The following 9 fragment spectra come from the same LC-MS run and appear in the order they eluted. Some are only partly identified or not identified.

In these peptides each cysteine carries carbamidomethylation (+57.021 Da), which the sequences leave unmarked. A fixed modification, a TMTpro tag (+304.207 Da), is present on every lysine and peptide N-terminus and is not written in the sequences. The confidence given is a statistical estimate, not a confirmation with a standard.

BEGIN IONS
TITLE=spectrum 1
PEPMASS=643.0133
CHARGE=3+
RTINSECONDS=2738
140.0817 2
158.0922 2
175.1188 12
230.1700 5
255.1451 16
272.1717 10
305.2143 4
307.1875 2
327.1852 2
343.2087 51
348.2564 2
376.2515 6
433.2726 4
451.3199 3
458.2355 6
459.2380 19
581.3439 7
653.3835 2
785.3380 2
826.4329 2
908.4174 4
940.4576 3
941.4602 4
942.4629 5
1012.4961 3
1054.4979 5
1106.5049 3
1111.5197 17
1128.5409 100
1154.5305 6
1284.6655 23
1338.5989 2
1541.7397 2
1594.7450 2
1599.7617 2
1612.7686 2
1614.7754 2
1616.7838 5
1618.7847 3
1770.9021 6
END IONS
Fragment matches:
  451.3199 y1
  305.2143 intact tag
Possible identities: {"ELEQEEEERK": 0.60}
Measured neutral mass: 1926.018 Da

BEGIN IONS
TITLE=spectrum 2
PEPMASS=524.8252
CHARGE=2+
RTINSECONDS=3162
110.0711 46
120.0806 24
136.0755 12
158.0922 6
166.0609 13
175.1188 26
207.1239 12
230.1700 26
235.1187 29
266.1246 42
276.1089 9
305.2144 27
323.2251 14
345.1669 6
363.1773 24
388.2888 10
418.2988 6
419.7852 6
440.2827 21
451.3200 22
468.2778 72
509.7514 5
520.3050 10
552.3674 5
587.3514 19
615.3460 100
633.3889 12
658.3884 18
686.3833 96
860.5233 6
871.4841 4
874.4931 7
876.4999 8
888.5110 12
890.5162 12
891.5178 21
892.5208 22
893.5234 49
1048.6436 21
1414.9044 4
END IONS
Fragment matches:
  175.1188 y1
  418.2988 b1
  633.3889 b4
  158.0922 y1-NH3
  1048.6436 prec
  305.2144 intact tag
Possible identities: {"IGSAIQR": 0.40, "GASLLQR": 0.20}
The evidence is split between these peptides.
Measured neutral mass: 1047.636 Da

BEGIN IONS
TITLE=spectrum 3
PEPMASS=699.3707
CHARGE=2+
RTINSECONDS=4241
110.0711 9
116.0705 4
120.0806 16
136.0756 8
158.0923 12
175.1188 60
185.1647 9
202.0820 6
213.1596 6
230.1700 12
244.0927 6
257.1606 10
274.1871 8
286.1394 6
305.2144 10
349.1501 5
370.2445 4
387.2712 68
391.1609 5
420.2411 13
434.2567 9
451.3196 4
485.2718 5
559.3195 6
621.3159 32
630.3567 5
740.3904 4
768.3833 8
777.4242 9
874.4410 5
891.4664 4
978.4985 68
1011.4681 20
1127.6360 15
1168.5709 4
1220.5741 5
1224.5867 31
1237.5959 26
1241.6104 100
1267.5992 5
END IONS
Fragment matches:
  175.1188 y1
  274.1871 y2
  387.2712 y3
  559.3195 y5
  630.3567 y6
  777.4242 y7
  891.4664 y8
  978.4985 y9
  420.2411 b1
  621.3159 b3
  768.3833 b4
  1011.4681 b7
  158.0923 y1-NH3
  257.1606 y2-NH3
  370.2445 y3-NH3
  485.2718 y4-NH3
  874.4410 y8-NH3
  740.3904 a4
  185.1647 int. LV-CO
  202.0820 int. SN
  213.1596 int. LV
  244.0927 int. AGD
  286.1394 int. GDL
  349.1501 int. SNF
  391.1609 int. FAGD
  120.0806 imm. F
  305.2144 intact tag
Possible identities: {"DSNFAGDLVR": 0.99}
Calculated mass: 1396.7271 Da | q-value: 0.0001 | Measured neutral mass: 1396.727 Da | Order taken from the database: G6-D7

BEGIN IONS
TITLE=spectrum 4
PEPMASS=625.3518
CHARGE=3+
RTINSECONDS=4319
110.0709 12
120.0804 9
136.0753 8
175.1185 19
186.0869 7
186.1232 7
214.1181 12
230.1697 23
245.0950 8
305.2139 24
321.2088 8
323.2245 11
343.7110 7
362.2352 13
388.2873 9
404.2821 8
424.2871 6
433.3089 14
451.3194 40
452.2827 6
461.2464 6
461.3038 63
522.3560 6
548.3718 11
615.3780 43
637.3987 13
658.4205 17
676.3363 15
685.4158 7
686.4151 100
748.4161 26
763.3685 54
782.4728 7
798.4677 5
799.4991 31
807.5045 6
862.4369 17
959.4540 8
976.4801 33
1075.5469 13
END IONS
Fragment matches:
  175.1185 y1
  461.2464 y4
  676.3363 y6
  763.3685 y7
  862.4369 y8
  976.4801 y9
  1075.5469 y10
  362.2352 b1
  461.3038 b2
  615.3780 b4
  686.4151 b5
  799.4991 b6
  959.4540 y9-NH3
  433.3089 a2
  658.4205 a5
  186.1232 int. VN-CO
  214.1181 int. VN
  305.2139 intact tag
Possible identities: {"GVPGAIVNVSSQASQR": 0.99}
Calculated mass: 1873.0342 Da | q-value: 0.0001 | Measured neutral mass: 1873.034 Da | Order taken from the database: P3-G4, S11-Q12, A13-Q15

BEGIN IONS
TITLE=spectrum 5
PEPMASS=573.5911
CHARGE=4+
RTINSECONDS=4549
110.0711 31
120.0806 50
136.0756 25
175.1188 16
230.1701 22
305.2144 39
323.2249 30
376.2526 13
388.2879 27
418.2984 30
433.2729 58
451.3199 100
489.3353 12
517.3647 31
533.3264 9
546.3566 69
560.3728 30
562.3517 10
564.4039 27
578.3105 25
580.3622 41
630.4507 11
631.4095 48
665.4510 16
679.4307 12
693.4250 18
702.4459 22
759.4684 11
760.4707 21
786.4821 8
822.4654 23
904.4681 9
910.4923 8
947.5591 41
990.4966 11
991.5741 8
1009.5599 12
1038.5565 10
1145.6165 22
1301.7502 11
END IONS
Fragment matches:
  451.3199 y1
  564.4039 y2
  665.4510 y3
  433.2729 b1
  546.3566 b2
  693.4250 b3
  822.4654 b4
  120.0806 imm. F
  305.2144 intact tag
Possible identities: {"QIFEENKETLK": 0.99}
Calculated mass: 2290.3354 Da | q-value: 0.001 | Measured neutral mass: 2290.335 Da | Order taken from the database: E5-E8
Further peaks fit a co-eluting peptide: ALAAAGYDVEK, 3+, precursor 572.67. Ions: b2 489.3353, b3 560.3728, y2 580.3622, b4 631.4095, y3 679.4307, b5 702.4459, b6 759.4684

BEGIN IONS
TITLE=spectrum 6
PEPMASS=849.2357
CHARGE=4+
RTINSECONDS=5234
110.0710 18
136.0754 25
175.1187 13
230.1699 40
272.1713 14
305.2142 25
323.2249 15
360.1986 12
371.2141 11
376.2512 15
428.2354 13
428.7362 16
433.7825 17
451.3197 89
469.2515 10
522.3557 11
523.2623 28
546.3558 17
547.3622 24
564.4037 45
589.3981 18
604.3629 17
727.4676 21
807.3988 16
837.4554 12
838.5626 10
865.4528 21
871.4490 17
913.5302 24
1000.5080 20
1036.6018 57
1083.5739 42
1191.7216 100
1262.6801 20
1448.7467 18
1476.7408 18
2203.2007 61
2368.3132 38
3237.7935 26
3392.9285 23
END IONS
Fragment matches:
  451.3197 y1
  564.4037 y2
  727.4676 y3
  913.5302 y5
  2203.2007 y18
  433.7825 b2++
  1191.7216 b5
  2368.3132 b17
  838.5626 a2
  469.2515 int. PSQR
  136.0754 imm. Y
  305.2142 intact tag
Possible identities: {"KEPLDPSQRPLGEPSAGLGEYLK": 0.90}
Calculated mass: 3392.9125 Da | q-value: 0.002 | Measured neutral mass: 3392.914 Da | Order taken from the database: K1-E2, P3-D5, P6-G17, G19-E20

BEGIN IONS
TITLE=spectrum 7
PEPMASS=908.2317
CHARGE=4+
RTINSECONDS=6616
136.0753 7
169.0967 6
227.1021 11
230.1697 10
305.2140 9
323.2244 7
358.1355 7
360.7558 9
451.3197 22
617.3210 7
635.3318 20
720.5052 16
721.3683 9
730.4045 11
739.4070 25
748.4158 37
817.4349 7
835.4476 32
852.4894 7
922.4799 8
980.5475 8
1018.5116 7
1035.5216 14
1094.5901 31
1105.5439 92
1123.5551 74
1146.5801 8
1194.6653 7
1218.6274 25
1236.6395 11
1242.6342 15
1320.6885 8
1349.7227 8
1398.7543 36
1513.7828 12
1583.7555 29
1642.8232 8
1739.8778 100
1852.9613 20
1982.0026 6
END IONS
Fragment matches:
  451.3197 y1
  720.5052 y3
  360.7558 y3++
  1194.6653 y7
  1398.7543 y9
  1513.7828 y10
  1642.8232 y11
  1739.8778 y12
  1852.9613 y13
  1982.0026 y14
  635.3318 b3
  748.4158 b4
  835.4476 b5
  922.4799 b6
  1123.5551 b8
  1236.6395 b9
  1349.7227 b10
  617.3210 b3-H2O
  730.4045 b4-H2O
  817.4349 b5-H2O
  1018.5116 b7-H2O
  1105.5439 b8-H2O
  1218.6274 b9-H2O
  227.1021 int. PE
  305.2140 intact tag
Possible identities: {"DQSLSSNSILLVSELPEDGFTEEDIRK": 0.99}
Calculated mass: 3628.8969 Da | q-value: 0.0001 | Measured neutral mass: 3628.898 Da | Order taken from the database: D1-S3, N7-S8, L11-S13, G19-F20, T21-D24, I25-R26

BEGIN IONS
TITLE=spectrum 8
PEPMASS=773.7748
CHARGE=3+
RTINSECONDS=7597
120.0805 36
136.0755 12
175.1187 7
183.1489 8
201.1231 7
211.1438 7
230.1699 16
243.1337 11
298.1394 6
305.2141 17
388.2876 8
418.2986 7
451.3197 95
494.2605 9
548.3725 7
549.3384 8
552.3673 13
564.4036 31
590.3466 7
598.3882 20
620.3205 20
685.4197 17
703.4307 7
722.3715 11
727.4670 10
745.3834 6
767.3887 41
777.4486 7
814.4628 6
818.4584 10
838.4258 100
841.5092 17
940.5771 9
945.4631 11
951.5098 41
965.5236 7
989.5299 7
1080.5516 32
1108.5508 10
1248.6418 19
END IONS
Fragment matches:
  451.3197 y1
  564.4036 y2
  727.4670 y3
  841.5092 y4
  940.5771 y5
  620.3205 b3
  767.3887 b4
  838.4258 b5
  951.5098 b6
  1080.5516 b7
  1248.6418 b9-H2O
  201.1231 int. SI
  243.1337 int. LE
  120.0805 imm. F
  136.0755 imm. Y
  305.2141 intact tag
Possible identities: {"GEEFALEVSIVNYLK": 0.99}
Calculated mass: 2318.3019 Da | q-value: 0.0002 | Measured neutral mass: 2318.303 Da | Order taken from the database: G1-E3, V8-I10

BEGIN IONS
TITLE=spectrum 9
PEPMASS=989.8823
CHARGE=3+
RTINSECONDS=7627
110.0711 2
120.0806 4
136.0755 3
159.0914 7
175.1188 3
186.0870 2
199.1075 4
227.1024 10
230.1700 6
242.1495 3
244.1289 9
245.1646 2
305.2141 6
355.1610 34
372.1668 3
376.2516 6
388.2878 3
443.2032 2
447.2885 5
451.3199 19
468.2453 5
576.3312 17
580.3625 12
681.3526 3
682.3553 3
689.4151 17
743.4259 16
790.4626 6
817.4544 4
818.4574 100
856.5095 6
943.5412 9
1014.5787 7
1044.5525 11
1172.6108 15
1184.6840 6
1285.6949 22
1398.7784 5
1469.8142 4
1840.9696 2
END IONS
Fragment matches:
  451.3199 y1
  580.3625 y2
  743.4259 y3
  856.5095 y4
  943.5412 y5
  1014.5787 y6
  1184.6840 y8
  376.2516 b1
  447.2885 b2
  576.3312 b3
  689.4151 b4
  818.4574 b5
  1044.5525 b7
  1172.6108 b8
  1285.6949 b9
  1398.7784 b10
  1469.8142 b11
  1840.9696 b14
  790.4626 a5
  186.0870 int. QG
  199.1075 int. EP-CO
  227.1024 int. EP
  242.1495 int. QL
  355.1610 int. PEQ
  372.1668 int. WQG
  443.2032 int. AWQG
  468.2453 int. PEQL
  136.0755 imm. Y
  159.0914 imm. W
  305.2141 intact tag
Possible identities: {"AAELEPEQLLAWQGLASLYEK": 0.99}
Calculated mass: 2966.6250 Da | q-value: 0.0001 | Measured neutral mass: 2966.625 Da | Order taken from the database: P6-E7, W12-Q13

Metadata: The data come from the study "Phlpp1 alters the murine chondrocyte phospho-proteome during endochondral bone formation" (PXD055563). The sample comes from Mus musculus. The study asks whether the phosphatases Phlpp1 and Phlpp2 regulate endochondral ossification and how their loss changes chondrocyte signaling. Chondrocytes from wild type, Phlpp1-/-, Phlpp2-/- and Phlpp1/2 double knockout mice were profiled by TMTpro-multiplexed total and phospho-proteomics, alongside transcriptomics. Enzyme used for proteolysis: trypsin. The measurements were made on Orbitrap Fusion Lumos.